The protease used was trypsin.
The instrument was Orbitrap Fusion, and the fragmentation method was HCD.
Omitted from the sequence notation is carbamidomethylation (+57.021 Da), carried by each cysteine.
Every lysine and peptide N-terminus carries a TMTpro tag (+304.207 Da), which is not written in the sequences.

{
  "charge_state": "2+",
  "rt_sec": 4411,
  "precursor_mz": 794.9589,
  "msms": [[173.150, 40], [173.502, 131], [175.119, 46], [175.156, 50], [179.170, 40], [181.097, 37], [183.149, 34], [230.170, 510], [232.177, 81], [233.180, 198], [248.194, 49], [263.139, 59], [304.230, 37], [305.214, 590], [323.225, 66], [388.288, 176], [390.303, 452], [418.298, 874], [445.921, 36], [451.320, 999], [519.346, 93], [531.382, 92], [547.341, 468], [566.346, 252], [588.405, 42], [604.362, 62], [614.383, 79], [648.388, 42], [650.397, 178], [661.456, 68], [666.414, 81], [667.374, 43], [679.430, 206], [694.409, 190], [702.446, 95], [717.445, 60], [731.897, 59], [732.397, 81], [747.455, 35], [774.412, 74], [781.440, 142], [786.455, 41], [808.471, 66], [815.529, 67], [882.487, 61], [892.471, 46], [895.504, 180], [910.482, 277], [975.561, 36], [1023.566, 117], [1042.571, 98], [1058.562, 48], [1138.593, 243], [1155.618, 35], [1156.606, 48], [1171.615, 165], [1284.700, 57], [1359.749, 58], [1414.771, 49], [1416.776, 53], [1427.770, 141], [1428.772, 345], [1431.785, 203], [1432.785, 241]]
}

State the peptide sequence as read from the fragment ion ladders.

The precursor sits at m/z 794.9589 with charge 2+, so the neutral mass is 1587.903 Da.

y series read C-terminus first; origin at water plus a proton (19.018):
y1 451.320: +432.302 = K(+304.21)
y2 566.346: +115.026 = D
y3 679.430: +113.084 = L/I
y4 808.471: +129.041 = E
y5 895.504: +87.033 = S
y6 1042.571: +147.067 = F
y7 1171.615: +129.044 = E
Last y -> MH+ (whole peptide): 417.30 = L/I with the terminal +304.21

b series, N-terminal end first, starting from the mass of a proton (1.007):
b1 418.298: +417.291 = L/I with the terminal +304.21
b2 547.341: +129.043 = E
b3 694.409: +147.068 = F
b4 781.440: +87.031 = S
b5 910.482: +129.042 = E
b6 1023.566: +113.084 = L/I
b7 1138.593: +115.027 = D
Difference between MH+ less water and the last b ion: 432.31 = K(+304.21)

Result: IEFSELDK, 1587.901 Da (calculated). Caveat: nothing in these steps tells L from I.

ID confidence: confident
Interpreted peaks:
- y1+, 451.320
- y2+, 566.346
- y3+, 679.430
- y4+, 808.471
- y5+, 895.504
- y6+, 1042.571
- y7+, 1171.615
- b1+, 418.298
- b2+, 547.341
- b3+, 694.409
- b4+, 781.440
- b5+, 910.482
- b6+, 1023.566
- b7+, 1138.593
- b5-H2O+, 892.471
- a1+, 390.303
- a2+, 519.346
- a3+, 666.414
- a5+, 882.487
- tag ion, 305.214